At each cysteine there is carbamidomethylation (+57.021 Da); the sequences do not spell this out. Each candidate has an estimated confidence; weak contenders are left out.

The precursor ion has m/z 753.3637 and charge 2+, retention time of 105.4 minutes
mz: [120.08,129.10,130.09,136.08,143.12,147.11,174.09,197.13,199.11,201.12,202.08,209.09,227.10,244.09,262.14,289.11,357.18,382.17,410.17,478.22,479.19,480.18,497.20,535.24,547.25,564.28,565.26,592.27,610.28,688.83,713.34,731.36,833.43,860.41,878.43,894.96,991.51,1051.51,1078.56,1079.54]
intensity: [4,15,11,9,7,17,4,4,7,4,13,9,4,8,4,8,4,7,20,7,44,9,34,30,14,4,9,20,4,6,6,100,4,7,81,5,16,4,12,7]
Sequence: EPSNSIFPVGSEDK, probability 0.99
Mods: none; Molecular formula: C65H100N16O25; Calculated mass: 1504.7046 Da; Mass error: +5.5 ppm; Intensity explained: 71%; Protein's organism: Homo sapiens; Observed mass: 1504.713 Da; Order taken from the database: S3-S5, P8-V9, S11-E12
Fragment assignments: {"731.36": "y7", "878.43": "y8", "497.20": "b5-H2O", "535.24": "y5", "410.17": "b4-H2O", "147.11": "y1", "991.51": "y9", "129.10": "y1-H2O", "202.08": "int SN", "130.09": "y1-NH3", "209.09": "b2-H2O", "289.11": "int SNS", "478.22": "y4", "199.11": "a2", "860.41": "y8-H2O", "688.83": "y13²⁺", "120.08": "immonium F", "201.12": "int SI", "357.18": "y7-H2O²⁺", "227.10": "b2", "610.28": "b6-H2O", "197.13": "int PV", "174.09": "int SN-CO", "262.14": "y2"}

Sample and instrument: The sample was prepared from Homo sapiens. Experimental condition: material: colorectal tissue, microdissected cells (FFPE); clinical group: adenoma. The protein sample was treated with trypsin for digestion. For these spectra the fragmentation method was HCD.